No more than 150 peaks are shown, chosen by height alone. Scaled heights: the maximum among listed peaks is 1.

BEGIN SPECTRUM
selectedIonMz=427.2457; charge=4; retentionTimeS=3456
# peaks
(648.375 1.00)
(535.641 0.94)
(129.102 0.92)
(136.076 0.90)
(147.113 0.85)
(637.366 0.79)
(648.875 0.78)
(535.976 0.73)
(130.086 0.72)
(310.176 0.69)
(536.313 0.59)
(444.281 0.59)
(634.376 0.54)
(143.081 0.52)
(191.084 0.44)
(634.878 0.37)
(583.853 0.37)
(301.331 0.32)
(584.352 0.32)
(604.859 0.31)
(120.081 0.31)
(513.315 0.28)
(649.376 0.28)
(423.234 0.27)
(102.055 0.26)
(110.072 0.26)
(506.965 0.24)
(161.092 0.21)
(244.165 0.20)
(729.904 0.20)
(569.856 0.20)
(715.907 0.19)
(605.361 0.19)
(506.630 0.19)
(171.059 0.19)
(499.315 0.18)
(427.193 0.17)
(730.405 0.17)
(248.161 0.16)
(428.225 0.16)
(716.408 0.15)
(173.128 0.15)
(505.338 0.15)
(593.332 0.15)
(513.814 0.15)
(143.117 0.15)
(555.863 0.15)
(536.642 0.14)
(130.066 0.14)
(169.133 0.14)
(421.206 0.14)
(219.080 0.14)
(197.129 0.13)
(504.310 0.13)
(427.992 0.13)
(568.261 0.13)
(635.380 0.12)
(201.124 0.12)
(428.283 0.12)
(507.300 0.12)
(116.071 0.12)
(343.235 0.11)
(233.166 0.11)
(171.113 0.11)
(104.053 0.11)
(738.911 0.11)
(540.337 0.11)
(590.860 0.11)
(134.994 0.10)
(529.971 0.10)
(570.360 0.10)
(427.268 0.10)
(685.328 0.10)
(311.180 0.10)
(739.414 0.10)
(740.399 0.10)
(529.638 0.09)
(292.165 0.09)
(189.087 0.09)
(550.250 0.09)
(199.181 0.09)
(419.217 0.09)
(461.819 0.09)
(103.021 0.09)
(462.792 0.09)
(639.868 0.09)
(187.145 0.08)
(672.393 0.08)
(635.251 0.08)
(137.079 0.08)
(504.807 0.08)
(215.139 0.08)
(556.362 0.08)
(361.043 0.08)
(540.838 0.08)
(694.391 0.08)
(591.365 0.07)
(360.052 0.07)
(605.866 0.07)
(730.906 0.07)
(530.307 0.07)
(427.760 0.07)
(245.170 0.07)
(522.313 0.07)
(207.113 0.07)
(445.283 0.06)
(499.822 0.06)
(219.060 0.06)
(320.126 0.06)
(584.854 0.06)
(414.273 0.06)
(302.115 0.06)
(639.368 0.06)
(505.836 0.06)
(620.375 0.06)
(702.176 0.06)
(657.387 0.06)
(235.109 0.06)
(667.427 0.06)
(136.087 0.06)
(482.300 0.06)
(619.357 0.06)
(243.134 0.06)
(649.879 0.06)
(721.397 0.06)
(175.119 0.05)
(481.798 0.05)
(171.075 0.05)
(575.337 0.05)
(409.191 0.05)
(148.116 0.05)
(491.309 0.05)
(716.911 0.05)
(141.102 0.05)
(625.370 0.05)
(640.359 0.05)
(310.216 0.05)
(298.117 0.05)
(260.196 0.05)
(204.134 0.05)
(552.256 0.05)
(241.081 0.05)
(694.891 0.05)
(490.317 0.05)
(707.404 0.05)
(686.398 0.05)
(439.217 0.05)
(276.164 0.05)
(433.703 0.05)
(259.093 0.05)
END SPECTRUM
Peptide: TSLIRRIQGIEEYK 0.99
Modified residues: none
Formula: C75H128N22O23
Calculated monoisotopic mass: 1704.9523 Da
Error: +0.8 ppm
Share of listed intensity explained: 40%
Backbone bonds with an ion: 7 of 13
Source protein: Cytoplasmic dynein 1 light intermediate chain 1 (Dync1li1, Q8R1Q8)
Location: 81-94
Protein's organism: Mus musculus
Observed mass: 1704.954 Da
Stretches of unproven order: L3-G9
Fragment annotation: y1 = 147.11, y2 = 310.18, y3 = 439.22, y4 = 568.26, y12+++ = 506.63, y13+++ = 535.64, b2 = 189.09, b9++ = 513.32, b10++ = 569.86, b11++ = 634.38, y1-H2O = 129.10, y1-NH3 = 130.09, y2-H2O = 292.17, y3-H2O = 421.21, y4-H2O = 550.25, y11-NH3++ = 694.39, b2-H2O = 171.08, b9-H2O++ = 504.31, b11-H2O++ = 625.37, a2 = 161.09, Imm-E = 102.06, Imm-Y = 136.08, Imm-Y isotope = 137.08, y1 isotope = 148.12, y2 isotope = 311.18, b9-H2O++ isotope = 504.81, y12+++ isotope = 506.97, y12+++ 2nd isotope = 507.30, b9++ isotope = 513.81, y13+++ isotope = 535.98, y13+++ 2nd isotope = 536.31, b10++ isotope = 570.36, b11++ isotope = 634.88, b11++ 2nd isotope = 635.38, y11-NH3++ isotope = 694.89

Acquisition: Species sampled: Mus musculus. The protease here was trypsin. For these measurements the instrument was Q Exactive HF and fragmentation was done by HCD.